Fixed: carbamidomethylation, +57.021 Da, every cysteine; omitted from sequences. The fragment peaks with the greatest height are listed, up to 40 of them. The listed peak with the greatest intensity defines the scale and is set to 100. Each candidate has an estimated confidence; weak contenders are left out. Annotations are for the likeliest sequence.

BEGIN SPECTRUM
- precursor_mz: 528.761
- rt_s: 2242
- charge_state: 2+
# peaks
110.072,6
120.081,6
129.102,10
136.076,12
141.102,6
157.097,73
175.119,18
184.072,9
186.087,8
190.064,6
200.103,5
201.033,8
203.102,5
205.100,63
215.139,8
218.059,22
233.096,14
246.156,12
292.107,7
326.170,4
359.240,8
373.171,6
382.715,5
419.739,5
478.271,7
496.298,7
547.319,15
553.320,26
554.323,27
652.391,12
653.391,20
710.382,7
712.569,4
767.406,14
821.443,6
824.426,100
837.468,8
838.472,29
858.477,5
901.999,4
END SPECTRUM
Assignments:
824.426 → y8
205.100 → a2
175.119 → y1
547.319 → y5
767.406 → y7
233.096 → b2
136.076 → imm. Y
359.240 → y3
710.382 → y6
Ranking:
1. TMGGYSTAIR (prob. 99%)
PTMs: none | Chemical formula: C44H73N13O15S | Calculated mass: 1055.5070 Da | Source protein: alcohol dehydrogenase (NADP(+)) (ADH6, A0A0F7SFN0) | Measured neutral mass: 1055.507 Da | Stretches of unproven order: T1-M2, S6-T7, A8-I9

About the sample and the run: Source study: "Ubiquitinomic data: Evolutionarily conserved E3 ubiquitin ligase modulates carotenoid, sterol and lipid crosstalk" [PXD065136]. The sample analysed here came from Phaffia rhodozyma. Sample conditions: strain: CBS 6938; material: cells; time: 12 h culture; extract: K-ε-GG ubiquitin remnant peptide enrichment. enzyme=trypsin. The mass spectrometer used was Q Exactive HF-X, with HCD as the fragmentation method.